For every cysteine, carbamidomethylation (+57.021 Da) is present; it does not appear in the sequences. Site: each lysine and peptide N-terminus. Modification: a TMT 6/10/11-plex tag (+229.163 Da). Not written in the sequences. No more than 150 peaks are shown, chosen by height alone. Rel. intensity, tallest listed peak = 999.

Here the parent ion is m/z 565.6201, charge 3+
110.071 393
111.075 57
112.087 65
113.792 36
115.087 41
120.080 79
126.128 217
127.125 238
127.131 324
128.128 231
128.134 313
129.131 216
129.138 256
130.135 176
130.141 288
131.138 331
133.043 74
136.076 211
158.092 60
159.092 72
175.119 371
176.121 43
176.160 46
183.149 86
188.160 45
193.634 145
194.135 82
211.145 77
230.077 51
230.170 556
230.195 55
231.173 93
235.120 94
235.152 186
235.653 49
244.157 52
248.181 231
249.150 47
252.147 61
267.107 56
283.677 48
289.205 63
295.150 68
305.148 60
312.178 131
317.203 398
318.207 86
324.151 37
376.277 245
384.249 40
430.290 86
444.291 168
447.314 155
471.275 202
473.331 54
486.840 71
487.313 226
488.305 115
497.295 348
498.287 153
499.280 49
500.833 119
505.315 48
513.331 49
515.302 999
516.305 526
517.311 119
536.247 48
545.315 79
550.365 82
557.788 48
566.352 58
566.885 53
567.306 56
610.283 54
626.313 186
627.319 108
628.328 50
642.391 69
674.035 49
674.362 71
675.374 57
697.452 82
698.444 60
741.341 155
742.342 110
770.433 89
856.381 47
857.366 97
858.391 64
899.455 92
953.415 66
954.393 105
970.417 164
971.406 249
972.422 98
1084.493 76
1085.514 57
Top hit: SPTPLNDDQWHR
ID confidence: 0.99
Source protein: Contactin-associated protein-like 2 (CNTNAP2, Q9UHC6) | Location: 873-884 | Precursor neutral mass: 1693.838 Da | Order taken from the database: P2-T3, P4-L5, Q9-W10
Assignments: 110.071 [H immonium] | 111.075 [H immonium iso1] | 112.087 [R-NH3 immonium] | 126.128 [reporter] | 127.125 [reporter] | 127.131 [reporter] | 128.128 [reporter] | 128.134 [reporter] | 129.131 [reporter] | 129.138 [reporter] | 130.135 [reporter] | 130.141 [reporter] | 131.138 [reporter] | 158.092 [y1-NH3] | 159.092 [W immonium] | 175.119 [y1] | 176.121 [y1 iso1] | 230.170 [whole tag] | 231.173 [whole tag iso1] | 289.205 [a1] | 295.150 [y2-NH3] | 305.148 [y4-NH3++] | 312.178 [y2] | 317.203 [b1] | 318.207 [b1 iso1] | 487.313 [a3] | 497.295 [b3-H2O] | 515.302 [b3] | 516.305 [b3 iso1] | 517.311 [b3 iso2] | 626.313 [y4] | 627.319 [y4 iso1] | 628.328 [y4 iso2] | 741.341 [y5] | 742.342 [y5 iso1] | 856.381 [y6] | 970.417 [y7]

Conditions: The sample under study is from Homo sapiens. Sample conditions: material: vitreous humor. The protease used was trypsin. Instrument and fragmentation method: Orbitrap Exploris 480, HCD.